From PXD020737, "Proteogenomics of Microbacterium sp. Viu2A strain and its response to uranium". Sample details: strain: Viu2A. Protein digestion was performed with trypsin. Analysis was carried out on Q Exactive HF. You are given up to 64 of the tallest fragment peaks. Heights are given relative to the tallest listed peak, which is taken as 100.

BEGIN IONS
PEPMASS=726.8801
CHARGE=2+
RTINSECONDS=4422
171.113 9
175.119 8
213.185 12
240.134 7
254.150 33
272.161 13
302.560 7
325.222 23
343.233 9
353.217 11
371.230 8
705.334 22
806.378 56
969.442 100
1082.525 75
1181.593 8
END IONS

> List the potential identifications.
LGTVLYTC(cam)AEGLR (99%)

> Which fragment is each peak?
175.119 [y1] | 705.334 [y6] | 806.378 [y7] | 969.442 [y8] | 1082.525 [y9] | 1181.593 [y10] | 171.113 [b2] | 272.161 [b3] | 371.230 [b4] | 254.150 [b3-18] | 353.217 [b4-18] | 343.233 [a4]